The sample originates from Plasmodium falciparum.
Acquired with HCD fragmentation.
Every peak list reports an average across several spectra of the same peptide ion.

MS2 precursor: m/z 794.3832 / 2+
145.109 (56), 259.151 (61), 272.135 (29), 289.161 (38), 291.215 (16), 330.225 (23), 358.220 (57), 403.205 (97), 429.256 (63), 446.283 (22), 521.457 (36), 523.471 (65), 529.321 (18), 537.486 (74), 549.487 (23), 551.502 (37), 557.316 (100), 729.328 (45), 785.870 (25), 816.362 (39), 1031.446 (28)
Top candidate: [iTRAQ4plex]-NVAQTNSPNDNNR
Match confidence: secure, 99%
Elemental formula: C59[13C]3H102N23[15N]O25
Backbone bonds with an ion: 8 of 12
Peak assignments: intact tag (145.109); b1 (259.151); y2-NH3 (272.135); y2 (289.161); a2 (330.225); b2 (358.220); y3 (403.205); b3 (429.256); a4 (529.321); b4 (557.316); y6 (729.328); parent-NH3^2 (785.870); y7 (816.362); y9 (1031.446)